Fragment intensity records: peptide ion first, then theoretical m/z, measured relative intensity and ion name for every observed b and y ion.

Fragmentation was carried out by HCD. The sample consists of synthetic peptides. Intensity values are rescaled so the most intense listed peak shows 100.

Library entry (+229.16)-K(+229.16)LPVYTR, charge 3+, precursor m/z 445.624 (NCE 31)
* 896.633 / 4.0% b(4)
* 748.435 / 24.0% y(6)
* 700.512 / 6.0% b(2)
* 635.351 / 88.0% y(5)
* 580.876 / 55.0% b(6)^2
* 538.298 / 9.0% y(4)
* 530.352 / 75.0% b(5)^2
* 448.820 / 68.0% b(4)^2
* 399.286 / 9.0% b(3)^2
* 350.760 / 89.0% b(2)^2
* 318.179 / 10.0% y(5)^2
* 294.218 / 60.0% b(1)^2
* 276.167 / 3.0% y(2)
* 175.119 / 100.0% y(1)

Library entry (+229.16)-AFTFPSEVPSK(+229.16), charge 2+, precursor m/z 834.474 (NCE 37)
* 1367.741 / 2.0% y(10)
* 1220.672 / 4.0% y(9)
* 1119.625 / 6.0% y(8)
* 1108.588 / 11.0% b(8)
* 1009.519 / 22.0% b(7)
* 972.556 / 32.0% y(7)
* 880.477 / 4.0% b(6)
* 875.504 / 5.0% y(6)
* 793.445 / 1.0% b(5)
* 788.472 / 4.0% y(5)
* 696.392 / 33.0% b(4)
* 659.429 / 17.0% y(4)
* 560.361 / 100.0% y(3)
* 549.323 / 48.0% b(3)
* 463.308 / 5.0% y(2)
* 448.276 / 31.0% b(2)
* 376.276 / 18.0% y(1)
* 301.207 / 35.0% b(1)

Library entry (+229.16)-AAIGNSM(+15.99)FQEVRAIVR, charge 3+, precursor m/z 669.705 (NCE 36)
* 1294.630 / 2.4% b(10)
* 1117.648 / 1.2% y(9)
* 1037.529 / 2.4% b(8)
* 970.579 / 1.2% y(8)
* 916.998 / 9.5% b(15)^2
* 890.460 / 8.3% b(7)
* 867.464 / 8.3% b(14)^2
* 853.954 / 6.0% y(15)^2
* 842.521 / 1.2% y(7)
* 818.435 / 2.4% y(14)^2
* 810.922 / 4.8% b(13)^2
* 775.403 / 2.4% b(12)^2
* 761.893 / 3.6% y(13)^2
* 743.425 / 32.2% b(6)
* 656.393 / 29.8% b(5)
* 614.410 / 1.2% y(5)
* 559.327 / 11.9% y(9)^2
* 542.350 / 21.4% b(4)
* 485.793 / 4.8% y(8)^2
* 485.328 / 29.8% b(3)
* 458.309 / 16.7% y(4)
* 421.764 / 2.4% y(7)^2
* 387.271 / 4.8% y(3)
* 372.244 / 29.8% b(2)
* 357.243 / 45.2% y(6)^2
* 307.708 / 2.4% y(5)^2
* 301.207 / 28.6% b(1)
* 274.187 / 8.3% y(2)
* 175.119 / 100.0% y(1)

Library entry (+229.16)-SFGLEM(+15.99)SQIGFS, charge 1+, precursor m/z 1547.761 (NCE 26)
* 1442.719 / 57.0% b(11)
* 1295.650 / 29.0% b(10)
* 1238.629 / 100.0% b(9)
* 1125.545 / 69.0% b(8)
* 997.486 / 22.0% b(7)
* 910.454 / 23.0% b(6)
* 763.419 / 38.0% b(5)
* 634.376 / 14.0% b(4)
* 521.292 / 4.0% b(3)
* 464.271 / 6.0% b(2)

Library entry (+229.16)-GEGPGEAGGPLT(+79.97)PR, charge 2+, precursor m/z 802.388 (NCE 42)
* 1151.589 / 2.0% b(11)
* 1038.505 / 2.0% b(10)
* 941.453 / 23.0% b(9)
* 884.431 / 10.0% b(8)
* 827.410 / 9.0% b(7)
* 756.373 / 25.0% b(6)
* 627.330 / 8.0% b(5)
* 570.308 / 3.0% b(4)
* 473.256 / 17.0% b(3)
* 416.234 / 26.0% b(2)
* 287.192 / 13.0% b(1)
* 272.172 / 100.0% y(2)
* 175.119 / 34.0% y(1)

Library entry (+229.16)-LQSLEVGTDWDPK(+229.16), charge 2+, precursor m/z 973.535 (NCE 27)
* 1473.742 / 35.0% b(11)
* 1358.715 / 1.0% b(10)
* 1275.642 / 1.0% y(9)
* 1172.636 / 9.0% b(9)
* 1146.599 / 2.0% y(8)
* 1057.609 / 1.0% b(8)
* 1047.531 / 5.0% y(7)
* 956.561 / 2.0% b(7)
* 899.540 / 8.0% b(6)
* 889.462 / 1.0% y(5)
* 800.472 / 8.0% b(5)
* 774.435 / 8.0% y(4)
* 671.429 / 4.0% b(4)
* 588.355 / 2.0% y(3)
* 558.345 / 2.0% b(3)
* 473.328 / 100.0% y(2)
* 471.313 / 4.0% b(2)
* 376.276 / 4.0% y(1)
* 343.254 / 4.0% b(1)

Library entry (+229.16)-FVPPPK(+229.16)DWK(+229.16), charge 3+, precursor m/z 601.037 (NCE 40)
* 1325.798 / 5.0% y(7)
* 1228.745 / 15.0% y(6)
* 1131.693 / 16.0% y(5)
* 1034.640 / 3.0% y(4)
* 712.937 / 4.0% y(8)^2
* 677.382 / 10.0% y(3)
* 663.403 / 68.0% y(7)^2
* 620.379 / 10.0% b(7)^2
* 614.876 / 64.0% y(6)^2
* 573.360 / 4.0% b(3)
* 566.350 / 24.0% y(5)^2
* 562.865 / 1.0% b(6)^2
* 562.355 / 44.0% y(2)
* 517.824 / 2.0% y(4)^2
* 476.307 / 71.0% b(2)
* 377.239 / 100.0% b(1)
* 376.276 / 13.0% y(1)